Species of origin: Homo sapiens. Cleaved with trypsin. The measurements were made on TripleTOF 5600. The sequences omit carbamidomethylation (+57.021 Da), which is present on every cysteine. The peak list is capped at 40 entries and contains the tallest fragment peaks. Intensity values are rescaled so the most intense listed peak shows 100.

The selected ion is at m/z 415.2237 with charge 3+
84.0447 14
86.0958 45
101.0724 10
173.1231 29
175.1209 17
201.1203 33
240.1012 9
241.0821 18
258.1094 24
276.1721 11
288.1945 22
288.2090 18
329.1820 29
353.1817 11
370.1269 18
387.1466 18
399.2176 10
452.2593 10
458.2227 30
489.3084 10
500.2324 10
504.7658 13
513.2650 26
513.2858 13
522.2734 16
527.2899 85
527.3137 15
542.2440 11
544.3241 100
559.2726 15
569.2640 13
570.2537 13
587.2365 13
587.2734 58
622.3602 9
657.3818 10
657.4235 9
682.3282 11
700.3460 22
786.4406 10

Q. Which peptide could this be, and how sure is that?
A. SIQEELQQLR (firm)

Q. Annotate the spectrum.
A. 175.1209: y1, 544.3241: y4, 786.4406: y6, 522.2734: y8++, 201.1203: b2, 329.1820: b3, 458.2227: b4, 587.2734: b5, 700.3460: b6, 527.2899: y4-NH3, 513.2650: y8-H2O++, 569.2640: b5-H2O, 682.3282: b6-H2O, 559.2726: a5, 258.1094: int. QE, 387.1466: int. QEE, 500.2324: int. IQEE, 84.0447: imm. E-H2O, 86.0958: imm. L/I

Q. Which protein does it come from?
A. Plectin (PLEC, Q15149), residues 1554 to 1563.

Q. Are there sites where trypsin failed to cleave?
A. No, none.

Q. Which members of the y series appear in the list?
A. y1, y4, y6 and y8.

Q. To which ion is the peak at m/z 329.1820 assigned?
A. Identity of m/z 329.1820: b3 - the first 3 residues (SIQ), charge 1+.